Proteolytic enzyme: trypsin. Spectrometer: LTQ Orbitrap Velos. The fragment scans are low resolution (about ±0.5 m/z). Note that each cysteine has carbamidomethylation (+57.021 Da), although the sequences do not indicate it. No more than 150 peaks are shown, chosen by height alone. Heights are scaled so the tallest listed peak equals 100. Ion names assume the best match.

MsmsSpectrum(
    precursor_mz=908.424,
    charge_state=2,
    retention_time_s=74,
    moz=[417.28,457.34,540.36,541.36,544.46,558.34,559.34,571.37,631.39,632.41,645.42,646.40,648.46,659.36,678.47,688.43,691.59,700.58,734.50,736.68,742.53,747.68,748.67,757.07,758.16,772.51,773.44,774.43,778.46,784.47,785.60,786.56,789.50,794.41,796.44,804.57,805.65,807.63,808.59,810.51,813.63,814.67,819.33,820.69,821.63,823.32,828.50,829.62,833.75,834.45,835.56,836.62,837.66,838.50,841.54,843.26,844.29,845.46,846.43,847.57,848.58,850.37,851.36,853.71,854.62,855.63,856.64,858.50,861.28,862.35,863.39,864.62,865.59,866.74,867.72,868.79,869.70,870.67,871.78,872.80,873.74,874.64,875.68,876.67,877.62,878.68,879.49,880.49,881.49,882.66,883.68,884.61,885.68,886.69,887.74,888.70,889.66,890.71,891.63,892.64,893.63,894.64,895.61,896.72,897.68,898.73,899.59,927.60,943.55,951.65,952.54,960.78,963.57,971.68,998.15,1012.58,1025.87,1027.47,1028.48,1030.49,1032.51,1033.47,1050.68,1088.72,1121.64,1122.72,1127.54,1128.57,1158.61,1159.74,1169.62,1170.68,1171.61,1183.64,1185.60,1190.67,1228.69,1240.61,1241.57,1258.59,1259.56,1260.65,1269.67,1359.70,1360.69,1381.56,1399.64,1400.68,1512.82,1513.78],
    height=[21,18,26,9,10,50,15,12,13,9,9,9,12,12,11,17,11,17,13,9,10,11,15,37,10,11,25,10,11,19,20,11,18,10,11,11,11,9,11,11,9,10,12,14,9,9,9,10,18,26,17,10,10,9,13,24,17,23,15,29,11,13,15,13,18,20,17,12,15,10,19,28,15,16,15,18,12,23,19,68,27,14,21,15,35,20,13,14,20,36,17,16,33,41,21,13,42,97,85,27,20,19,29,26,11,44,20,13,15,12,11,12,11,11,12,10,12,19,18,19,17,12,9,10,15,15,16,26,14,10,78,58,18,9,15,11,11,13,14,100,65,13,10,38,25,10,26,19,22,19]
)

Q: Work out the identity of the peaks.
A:
417.28,y4
457.34,b4
540.36,b5-H2O
541.36,b5-H2O isotope
558.34,b5
559.34,b5 isotope
631.39,y6
688.43,y7
784.47,b7
789.50,y8
1027.47,b9
1032.51,y10
1033.47,y10 isotope
1128.57,b10
1185.60,b11
1258.59,y12
1259.56,y12 isotope
1359.70,y13
1360.69,y13 isotope
1399.64,b13
1400.68,b13 isotope
1512.82,b14
1513.78,b14 isotope

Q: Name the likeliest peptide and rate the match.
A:
1. VEVETPEENTGDVIGDL, confident, 98%

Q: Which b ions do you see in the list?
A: b4, b5, b7, b9, b10, b11, b13 and b14.

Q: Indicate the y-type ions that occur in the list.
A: y4, y6, y7, y8, y10, y12 and y13.